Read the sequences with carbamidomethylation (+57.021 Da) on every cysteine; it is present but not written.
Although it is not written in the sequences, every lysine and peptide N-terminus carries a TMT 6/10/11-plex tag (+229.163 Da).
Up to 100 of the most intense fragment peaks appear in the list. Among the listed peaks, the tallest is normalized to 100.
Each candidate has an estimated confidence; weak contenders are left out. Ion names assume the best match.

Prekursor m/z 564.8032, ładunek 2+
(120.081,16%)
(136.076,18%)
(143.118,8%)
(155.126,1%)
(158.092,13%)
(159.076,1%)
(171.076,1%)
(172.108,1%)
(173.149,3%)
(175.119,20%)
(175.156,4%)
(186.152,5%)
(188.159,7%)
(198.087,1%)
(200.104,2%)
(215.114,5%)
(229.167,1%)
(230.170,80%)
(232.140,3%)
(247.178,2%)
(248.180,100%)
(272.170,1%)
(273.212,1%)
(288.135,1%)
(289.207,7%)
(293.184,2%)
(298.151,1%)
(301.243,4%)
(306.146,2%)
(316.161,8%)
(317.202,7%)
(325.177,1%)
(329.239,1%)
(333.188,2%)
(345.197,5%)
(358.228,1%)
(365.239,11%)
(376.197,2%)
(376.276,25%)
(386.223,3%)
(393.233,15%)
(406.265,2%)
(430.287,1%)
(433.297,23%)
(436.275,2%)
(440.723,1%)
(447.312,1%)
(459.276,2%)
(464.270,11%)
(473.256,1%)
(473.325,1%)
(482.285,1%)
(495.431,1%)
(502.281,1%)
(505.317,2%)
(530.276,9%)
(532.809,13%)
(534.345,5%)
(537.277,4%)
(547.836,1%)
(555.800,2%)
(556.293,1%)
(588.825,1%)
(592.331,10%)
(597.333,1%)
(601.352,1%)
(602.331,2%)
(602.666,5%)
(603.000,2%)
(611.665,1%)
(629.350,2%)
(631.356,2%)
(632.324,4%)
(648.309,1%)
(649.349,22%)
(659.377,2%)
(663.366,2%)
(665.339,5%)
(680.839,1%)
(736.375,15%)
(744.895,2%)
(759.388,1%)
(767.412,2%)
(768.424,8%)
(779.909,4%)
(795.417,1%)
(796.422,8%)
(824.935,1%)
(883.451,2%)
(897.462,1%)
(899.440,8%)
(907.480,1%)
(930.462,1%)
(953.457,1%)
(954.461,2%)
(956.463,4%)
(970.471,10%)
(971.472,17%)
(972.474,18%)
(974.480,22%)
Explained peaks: 120.081 immonium F; 136.076 immonium Y; 158.092 y1-NH3; 175.119 y1; 215.114 y2-NH3; 230.170 intact tag; 232.140 y2; 288.135 int(GFT-H2O); 306.146 int(GFT); 316.161 y3-NH3; 333.188 y3; 365.239 a1; 393.233 b1; 436.275 a2; 464.270 b2; 537.277 y5; 555.800 p-H2O++; 556.293 p-NH3++; 592.331 b3; 632.324 b4-NH3; 648.309 y6-NH3; 649.349 b4; 665.339 y6; 736.375 y7; 768.424 a5; 796.422 b5; 897.462 b6
Best match: YAQGFTGR 99%
PTMs: only the fixed ones
Calculated monoisotopic mass: 1127.5926 Da
Share of listed intensity explained: 43%
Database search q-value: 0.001
Precursor neutral mass: 1127.592 Da

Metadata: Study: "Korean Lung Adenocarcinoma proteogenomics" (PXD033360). Taxon: Homo sapiens. The sample: material: lung tissue; clinical group: never-smoker lung adenocarcinoma without EGFR or ALK alteration; extract: tryptic peptides, high-pH reversed-phase fraction, global proteome; fraction: 20. Enzyme: trypsin. Mass spectrometer: Q Exactive. Fragmentation method: HCD.